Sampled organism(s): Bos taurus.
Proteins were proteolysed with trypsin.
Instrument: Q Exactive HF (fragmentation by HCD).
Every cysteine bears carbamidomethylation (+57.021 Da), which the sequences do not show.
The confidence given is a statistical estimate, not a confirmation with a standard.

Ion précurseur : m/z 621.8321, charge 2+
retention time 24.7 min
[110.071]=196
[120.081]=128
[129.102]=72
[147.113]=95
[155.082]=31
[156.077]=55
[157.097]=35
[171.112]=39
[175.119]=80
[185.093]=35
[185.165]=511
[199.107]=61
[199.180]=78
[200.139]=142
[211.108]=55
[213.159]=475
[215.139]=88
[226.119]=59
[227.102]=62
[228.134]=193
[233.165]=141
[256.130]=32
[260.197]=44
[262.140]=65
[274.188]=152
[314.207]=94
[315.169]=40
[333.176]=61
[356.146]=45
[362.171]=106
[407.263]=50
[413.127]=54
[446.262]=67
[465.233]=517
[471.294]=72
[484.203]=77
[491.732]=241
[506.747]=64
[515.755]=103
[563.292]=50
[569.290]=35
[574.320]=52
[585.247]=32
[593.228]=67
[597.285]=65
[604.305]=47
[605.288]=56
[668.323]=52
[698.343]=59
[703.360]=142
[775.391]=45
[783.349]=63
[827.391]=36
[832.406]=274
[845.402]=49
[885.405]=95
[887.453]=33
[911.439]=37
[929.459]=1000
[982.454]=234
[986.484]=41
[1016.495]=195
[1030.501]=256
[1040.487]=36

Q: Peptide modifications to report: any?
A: None.

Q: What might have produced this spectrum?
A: VLTPEEQLADK [near certain, 99%]

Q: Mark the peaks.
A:
  129.10 y1-H2O
  147.11 y1
  171.11 internal TP-CO
  185.17 a2
  199.11 internal TP
  213.16 b2
  215.14 internal LT
  227.10 internal PE
  262.14 y2
  314.21 b3
  315.17 y3-H2O
  333.18 y3
  356.15 internal PEE
  446.26 y4
  465.23 y8++
  484.20 internal PEEQ
  506.75 y9-H2O++
  515.76 y9++
  563.29 y10-H2O++
  574.32 y5
  597.29 internal PEEQL
  668.32 internal PEEQLA
  703.36 y6
  832.41 y7
  911.44 y8-H2O
  929.46 y8
  1030.50 y9